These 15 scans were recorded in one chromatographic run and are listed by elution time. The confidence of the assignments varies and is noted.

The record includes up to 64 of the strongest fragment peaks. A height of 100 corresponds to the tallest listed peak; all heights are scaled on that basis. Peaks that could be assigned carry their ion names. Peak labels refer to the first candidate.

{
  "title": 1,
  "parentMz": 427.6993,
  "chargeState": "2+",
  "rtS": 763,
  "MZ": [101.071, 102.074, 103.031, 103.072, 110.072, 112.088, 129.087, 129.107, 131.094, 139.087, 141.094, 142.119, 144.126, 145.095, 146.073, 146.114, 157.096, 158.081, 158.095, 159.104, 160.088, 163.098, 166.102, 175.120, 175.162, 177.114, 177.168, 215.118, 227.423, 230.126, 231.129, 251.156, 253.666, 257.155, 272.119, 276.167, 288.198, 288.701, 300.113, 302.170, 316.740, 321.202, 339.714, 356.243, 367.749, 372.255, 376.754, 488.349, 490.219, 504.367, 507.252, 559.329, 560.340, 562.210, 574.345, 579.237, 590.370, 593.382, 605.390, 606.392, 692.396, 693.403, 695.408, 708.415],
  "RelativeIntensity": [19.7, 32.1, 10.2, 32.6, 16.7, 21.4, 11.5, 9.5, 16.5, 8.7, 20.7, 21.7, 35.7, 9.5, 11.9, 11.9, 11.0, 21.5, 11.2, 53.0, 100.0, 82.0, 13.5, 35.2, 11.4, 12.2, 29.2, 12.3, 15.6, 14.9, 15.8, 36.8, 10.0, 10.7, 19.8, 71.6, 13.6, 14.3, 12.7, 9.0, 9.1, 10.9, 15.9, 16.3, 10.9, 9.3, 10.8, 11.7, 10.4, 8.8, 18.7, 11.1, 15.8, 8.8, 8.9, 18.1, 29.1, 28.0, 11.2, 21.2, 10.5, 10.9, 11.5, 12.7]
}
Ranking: no peptide assigned

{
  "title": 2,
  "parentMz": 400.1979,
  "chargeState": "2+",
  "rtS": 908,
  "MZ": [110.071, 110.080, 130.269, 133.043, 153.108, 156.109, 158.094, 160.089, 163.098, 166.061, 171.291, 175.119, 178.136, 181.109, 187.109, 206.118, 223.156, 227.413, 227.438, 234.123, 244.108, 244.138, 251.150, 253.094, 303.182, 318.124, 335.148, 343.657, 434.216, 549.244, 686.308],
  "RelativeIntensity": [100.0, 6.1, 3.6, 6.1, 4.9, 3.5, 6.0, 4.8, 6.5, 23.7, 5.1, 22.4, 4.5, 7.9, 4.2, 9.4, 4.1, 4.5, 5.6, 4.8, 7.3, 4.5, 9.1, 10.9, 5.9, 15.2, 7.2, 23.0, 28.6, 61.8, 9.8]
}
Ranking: no peptide assigned

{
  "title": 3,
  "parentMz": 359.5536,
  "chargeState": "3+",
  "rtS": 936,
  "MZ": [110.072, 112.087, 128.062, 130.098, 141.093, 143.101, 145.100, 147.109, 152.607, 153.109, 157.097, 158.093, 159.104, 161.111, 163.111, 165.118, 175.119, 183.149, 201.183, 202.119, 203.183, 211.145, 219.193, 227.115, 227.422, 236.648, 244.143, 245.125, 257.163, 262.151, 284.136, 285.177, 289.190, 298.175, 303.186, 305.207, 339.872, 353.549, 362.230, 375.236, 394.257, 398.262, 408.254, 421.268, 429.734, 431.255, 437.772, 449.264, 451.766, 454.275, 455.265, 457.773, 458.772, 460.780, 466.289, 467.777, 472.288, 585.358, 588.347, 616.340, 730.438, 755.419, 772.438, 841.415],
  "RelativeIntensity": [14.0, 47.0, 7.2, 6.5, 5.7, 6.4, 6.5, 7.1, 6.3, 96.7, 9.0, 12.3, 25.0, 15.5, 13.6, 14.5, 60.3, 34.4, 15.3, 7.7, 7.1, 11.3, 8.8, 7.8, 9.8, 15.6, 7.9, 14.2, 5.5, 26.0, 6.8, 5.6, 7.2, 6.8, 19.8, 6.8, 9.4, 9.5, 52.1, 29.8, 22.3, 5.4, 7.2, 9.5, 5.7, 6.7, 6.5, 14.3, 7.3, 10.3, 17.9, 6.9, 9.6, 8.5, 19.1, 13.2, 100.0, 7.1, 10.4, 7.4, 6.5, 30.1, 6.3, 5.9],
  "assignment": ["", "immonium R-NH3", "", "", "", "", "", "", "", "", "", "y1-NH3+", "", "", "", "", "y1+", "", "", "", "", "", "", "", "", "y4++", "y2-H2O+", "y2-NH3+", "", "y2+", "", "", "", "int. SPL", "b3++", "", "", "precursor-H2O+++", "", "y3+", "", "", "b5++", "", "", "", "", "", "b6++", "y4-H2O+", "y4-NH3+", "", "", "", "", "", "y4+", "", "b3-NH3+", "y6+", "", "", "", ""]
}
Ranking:
* [iTRAQ8plex]-RGSPLSR (prob. 0.80)

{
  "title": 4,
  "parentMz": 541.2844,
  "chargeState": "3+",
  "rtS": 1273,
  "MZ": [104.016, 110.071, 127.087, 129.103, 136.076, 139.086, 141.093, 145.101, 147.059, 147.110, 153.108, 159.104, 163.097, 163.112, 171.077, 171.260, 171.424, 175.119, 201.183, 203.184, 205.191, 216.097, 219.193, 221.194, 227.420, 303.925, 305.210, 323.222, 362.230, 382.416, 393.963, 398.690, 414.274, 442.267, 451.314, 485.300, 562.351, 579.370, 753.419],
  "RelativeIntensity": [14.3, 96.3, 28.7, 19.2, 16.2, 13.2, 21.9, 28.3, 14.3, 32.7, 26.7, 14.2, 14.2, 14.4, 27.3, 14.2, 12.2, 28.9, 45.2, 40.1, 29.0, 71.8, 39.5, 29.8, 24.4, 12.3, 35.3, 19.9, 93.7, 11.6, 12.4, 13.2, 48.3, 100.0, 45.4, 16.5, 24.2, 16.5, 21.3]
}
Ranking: unassigned

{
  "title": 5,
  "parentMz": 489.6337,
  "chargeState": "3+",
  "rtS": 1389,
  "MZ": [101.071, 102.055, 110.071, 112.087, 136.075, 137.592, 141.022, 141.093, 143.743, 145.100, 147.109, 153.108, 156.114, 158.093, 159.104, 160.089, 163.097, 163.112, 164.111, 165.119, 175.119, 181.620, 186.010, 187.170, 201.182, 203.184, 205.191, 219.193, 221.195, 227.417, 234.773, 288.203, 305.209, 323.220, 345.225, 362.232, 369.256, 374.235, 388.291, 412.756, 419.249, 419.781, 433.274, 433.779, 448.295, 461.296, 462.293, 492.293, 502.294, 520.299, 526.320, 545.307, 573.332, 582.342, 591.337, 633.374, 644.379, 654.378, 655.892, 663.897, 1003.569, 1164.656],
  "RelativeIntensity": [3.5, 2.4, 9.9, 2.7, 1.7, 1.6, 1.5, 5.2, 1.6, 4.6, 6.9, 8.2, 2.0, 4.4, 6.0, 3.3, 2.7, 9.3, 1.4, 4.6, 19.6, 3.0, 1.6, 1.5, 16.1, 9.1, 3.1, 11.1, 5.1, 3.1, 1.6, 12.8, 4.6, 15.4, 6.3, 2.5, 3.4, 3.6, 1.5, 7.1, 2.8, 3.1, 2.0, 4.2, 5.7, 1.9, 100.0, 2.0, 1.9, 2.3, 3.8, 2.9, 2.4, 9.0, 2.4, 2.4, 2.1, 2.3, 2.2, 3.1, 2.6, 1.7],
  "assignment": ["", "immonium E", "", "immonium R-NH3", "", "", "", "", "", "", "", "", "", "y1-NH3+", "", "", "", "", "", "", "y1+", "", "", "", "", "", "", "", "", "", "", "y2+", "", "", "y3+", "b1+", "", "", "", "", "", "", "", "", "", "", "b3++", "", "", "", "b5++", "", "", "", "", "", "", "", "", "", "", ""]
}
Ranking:
* [iTRAQ8plex]-GEK[iTRAQ8plex]GAAGLR (prob. 0.75)

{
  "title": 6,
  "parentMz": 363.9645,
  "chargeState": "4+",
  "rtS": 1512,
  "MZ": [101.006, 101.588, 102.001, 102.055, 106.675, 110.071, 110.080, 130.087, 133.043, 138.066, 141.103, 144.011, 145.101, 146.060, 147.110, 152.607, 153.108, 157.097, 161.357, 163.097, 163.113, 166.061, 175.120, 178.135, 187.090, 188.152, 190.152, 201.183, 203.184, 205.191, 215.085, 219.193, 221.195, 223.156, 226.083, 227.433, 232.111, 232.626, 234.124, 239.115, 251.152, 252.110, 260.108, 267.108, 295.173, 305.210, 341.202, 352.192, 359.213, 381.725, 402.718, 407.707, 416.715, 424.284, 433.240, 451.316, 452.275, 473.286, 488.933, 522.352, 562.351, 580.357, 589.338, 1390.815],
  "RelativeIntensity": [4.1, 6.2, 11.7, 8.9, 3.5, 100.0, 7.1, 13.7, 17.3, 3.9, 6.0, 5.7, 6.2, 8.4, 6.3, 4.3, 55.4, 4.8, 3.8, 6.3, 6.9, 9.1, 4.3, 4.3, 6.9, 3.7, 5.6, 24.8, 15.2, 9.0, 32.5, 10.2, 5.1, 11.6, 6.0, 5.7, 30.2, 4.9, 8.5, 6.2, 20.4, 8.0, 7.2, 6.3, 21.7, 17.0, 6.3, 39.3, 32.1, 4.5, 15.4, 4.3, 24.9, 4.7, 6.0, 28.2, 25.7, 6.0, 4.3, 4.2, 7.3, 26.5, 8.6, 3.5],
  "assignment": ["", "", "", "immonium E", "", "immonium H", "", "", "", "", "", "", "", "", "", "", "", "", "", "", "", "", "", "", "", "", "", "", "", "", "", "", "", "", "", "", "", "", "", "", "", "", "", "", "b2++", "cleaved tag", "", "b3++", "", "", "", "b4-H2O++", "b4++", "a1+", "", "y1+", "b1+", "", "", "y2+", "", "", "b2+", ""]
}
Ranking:
* [iTRAQ8plex]-FHNEVAK[iTRAQ8plex] (prob. 0.80)
* [iTRAQ8plex]-FHIGNEK[iTRAQ8plex] (prob. 0.05)

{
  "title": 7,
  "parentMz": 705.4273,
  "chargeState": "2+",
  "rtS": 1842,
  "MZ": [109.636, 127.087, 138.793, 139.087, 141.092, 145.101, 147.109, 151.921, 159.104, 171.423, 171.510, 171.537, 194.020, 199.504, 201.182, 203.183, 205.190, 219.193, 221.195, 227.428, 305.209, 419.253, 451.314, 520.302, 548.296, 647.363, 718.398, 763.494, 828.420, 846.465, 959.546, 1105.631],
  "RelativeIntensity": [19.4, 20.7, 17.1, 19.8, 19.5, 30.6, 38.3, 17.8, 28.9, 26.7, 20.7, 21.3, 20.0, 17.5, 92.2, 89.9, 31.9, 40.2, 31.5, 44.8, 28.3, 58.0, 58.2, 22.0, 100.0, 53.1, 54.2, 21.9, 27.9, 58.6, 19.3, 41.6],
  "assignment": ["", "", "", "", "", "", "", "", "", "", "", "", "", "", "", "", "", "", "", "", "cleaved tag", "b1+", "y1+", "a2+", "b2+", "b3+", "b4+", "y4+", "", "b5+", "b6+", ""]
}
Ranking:
* [iTRAQ8plex]-NEVAQLK[iTRAQ8plex] (prob. 0.90)
Error: -7.0 ppm
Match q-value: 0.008

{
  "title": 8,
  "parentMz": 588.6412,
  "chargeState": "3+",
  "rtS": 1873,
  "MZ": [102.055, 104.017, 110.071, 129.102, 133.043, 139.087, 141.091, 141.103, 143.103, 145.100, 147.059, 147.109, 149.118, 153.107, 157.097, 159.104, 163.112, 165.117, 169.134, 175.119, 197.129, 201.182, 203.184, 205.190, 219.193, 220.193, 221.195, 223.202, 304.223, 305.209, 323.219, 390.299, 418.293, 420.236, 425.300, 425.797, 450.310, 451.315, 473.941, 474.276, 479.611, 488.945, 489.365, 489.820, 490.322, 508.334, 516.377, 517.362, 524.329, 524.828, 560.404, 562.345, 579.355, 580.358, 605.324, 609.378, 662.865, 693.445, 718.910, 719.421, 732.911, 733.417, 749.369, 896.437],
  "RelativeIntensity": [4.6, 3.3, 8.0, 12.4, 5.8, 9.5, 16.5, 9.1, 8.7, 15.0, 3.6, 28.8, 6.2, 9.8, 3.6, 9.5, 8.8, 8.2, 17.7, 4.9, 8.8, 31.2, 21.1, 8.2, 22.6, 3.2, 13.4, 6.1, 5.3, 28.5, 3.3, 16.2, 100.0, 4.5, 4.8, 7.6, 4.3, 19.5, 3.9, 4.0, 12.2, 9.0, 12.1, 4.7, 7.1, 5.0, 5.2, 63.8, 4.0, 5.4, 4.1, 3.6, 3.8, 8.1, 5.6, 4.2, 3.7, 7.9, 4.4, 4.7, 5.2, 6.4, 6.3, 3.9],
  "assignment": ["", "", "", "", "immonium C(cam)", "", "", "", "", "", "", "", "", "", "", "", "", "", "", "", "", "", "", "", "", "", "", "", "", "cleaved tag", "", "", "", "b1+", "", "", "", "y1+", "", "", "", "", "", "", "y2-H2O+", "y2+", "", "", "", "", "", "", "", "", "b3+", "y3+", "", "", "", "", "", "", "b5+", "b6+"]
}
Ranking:
* [iTRAQ8plex]-DQGSGFC[Carbamidomethyl]VTGK[iTRAQ8plex] (prob. 0.85)
Error: -6.6 ppm
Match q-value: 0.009

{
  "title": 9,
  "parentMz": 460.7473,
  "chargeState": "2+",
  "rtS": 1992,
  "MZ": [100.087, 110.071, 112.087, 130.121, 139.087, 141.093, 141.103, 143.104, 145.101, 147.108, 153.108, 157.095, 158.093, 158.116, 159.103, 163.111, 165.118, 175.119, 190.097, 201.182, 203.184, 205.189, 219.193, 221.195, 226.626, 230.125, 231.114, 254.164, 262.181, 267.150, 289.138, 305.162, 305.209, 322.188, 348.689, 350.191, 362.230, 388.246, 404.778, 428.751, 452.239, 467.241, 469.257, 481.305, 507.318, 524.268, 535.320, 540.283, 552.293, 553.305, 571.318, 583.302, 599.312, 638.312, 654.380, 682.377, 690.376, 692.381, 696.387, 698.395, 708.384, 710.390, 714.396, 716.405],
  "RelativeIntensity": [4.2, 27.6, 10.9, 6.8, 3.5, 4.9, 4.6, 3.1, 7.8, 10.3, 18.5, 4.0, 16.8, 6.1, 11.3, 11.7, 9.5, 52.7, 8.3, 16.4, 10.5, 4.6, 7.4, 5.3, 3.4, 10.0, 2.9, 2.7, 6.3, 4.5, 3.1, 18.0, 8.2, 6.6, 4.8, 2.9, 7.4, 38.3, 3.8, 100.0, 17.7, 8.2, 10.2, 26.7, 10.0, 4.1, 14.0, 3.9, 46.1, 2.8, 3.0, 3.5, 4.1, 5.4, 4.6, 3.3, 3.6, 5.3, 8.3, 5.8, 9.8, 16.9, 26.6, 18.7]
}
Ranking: no peptide assigned

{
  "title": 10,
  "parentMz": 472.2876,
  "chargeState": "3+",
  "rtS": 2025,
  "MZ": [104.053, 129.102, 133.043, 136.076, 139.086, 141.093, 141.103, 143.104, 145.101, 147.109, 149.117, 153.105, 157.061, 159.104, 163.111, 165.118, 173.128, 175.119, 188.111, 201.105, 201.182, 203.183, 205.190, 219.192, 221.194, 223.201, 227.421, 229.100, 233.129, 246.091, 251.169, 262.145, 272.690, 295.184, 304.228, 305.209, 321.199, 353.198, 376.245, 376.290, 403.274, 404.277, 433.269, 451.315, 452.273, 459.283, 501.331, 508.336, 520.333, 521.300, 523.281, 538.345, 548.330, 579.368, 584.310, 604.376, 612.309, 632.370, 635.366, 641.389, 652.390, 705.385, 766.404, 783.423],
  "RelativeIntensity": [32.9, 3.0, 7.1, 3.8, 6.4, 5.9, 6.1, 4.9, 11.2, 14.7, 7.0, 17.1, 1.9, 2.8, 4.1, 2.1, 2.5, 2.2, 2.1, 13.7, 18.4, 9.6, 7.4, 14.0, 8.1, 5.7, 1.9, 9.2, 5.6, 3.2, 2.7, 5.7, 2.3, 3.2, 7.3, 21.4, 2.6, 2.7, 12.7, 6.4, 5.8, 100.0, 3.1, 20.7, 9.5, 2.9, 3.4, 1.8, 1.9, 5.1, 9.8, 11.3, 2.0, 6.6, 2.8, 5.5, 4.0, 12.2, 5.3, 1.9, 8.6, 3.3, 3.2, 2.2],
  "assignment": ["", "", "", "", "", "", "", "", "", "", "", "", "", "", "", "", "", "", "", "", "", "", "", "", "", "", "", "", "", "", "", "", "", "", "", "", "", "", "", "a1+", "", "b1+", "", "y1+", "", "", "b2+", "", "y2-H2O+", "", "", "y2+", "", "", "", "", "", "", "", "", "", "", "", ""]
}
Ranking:
* [iTRAQ8plex]-VPFAASSK[iTRAQ8plex] (prob. 0.30)

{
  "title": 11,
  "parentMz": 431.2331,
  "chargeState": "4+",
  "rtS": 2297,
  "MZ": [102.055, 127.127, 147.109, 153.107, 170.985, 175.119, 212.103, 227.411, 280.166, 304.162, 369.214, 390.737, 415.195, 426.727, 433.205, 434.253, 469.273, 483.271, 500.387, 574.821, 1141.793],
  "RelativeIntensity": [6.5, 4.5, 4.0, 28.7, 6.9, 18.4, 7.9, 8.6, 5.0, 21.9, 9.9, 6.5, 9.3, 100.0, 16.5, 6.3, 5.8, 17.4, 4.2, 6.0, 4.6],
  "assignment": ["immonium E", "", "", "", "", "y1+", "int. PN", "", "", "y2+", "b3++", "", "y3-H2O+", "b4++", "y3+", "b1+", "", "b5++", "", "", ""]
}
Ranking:
* [iTRAQ8plex]-EFRDLPNIEER (prob. 0.98)
Error: -1.0 ppm
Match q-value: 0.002

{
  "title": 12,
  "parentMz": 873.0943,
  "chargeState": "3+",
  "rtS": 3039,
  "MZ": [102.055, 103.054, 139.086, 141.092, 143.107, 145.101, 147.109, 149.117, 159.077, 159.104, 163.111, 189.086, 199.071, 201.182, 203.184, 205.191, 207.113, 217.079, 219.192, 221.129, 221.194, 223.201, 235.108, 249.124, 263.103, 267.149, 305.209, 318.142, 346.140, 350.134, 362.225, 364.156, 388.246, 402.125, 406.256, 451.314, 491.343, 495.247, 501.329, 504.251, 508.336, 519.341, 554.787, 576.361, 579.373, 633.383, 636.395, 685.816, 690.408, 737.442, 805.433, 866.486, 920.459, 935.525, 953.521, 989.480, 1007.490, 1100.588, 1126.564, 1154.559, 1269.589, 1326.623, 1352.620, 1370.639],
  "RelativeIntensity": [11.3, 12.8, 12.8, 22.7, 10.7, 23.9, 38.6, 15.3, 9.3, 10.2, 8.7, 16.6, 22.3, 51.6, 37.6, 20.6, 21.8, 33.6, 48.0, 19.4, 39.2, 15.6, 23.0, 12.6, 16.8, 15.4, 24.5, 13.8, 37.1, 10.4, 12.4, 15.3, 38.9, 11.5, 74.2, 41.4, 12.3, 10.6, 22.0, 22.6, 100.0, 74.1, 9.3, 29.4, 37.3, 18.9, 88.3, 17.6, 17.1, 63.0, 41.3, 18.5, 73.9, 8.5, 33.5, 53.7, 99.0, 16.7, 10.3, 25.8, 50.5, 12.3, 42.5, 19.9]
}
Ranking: unidentified

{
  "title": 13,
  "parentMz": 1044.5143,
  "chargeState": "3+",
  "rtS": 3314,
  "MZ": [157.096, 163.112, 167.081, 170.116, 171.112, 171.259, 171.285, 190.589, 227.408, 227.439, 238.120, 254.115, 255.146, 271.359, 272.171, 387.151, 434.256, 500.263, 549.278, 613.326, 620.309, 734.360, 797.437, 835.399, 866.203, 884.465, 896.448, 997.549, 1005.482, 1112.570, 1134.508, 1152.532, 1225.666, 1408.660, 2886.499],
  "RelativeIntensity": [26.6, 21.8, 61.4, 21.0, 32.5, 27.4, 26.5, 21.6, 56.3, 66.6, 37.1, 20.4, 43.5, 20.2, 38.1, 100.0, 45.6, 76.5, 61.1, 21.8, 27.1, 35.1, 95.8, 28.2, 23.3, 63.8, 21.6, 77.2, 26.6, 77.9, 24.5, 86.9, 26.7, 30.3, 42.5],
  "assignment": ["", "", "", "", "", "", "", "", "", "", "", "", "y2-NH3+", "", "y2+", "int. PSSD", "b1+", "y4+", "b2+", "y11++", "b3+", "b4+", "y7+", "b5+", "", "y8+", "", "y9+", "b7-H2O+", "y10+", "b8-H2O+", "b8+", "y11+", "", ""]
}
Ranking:
* [iTRAQ8plex]-EDANTTSEPSAPSSDLLDLSPSLPMPR (prob. 0.99)
Error: -2.3 ppm
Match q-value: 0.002

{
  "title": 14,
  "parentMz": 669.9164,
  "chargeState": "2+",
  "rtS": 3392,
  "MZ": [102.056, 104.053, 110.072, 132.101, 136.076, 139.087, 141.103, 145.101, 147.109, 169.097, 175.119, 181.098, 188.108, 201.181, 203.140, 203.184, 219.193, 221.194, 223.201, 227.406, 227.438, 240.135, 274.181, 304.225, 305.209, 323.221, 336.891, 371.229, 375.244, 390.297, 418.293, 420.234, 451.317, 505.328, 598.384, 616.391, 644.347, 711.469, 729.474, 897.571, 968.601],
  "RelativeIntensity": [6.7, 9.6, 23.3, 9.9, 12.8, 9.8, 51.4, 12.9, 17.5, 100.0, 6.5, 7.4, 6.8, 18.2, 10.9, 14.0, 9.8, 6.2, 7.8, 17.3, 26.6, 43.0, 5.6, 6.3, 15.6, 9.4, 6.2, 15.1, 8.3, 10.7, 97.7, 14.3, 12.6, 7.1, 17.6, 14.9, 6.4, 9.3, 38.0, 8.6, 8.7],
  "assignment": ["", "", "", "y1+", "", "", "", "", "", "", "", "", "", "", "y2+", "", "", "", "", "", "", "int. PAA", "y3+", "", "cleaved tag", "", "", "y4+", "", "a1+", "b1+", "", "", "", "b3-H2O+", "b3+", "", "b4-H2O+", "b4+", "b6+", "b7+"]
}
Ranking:
* [iTRAQ8plex]-LPTLPAAPAAL (prob. 0.98)
Error: -3.2 ppm
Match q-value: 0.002

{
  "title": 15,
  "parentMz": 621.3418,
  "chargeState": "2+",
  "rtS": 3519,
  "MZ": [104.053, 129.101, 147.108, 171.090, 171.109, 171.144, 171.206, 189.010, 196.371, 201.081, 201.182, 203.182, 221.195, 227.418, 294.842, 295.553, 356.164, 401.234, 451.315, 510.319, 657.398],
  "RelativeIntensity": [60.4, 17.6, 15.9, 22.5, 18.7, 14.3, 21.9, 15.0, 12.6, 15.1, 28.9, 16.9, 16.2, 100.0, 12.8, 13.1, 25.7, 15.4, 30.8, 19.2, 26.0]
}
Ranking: unknown

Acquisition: Taxon: Capra hircus. Conditions of this sample: strain: Anhui white goat; material: ovary; itraq mix: prepubertal and pubertal ovaries. The proteins were cleaved with trypsin. Note that the instrument was Q Exactive HF.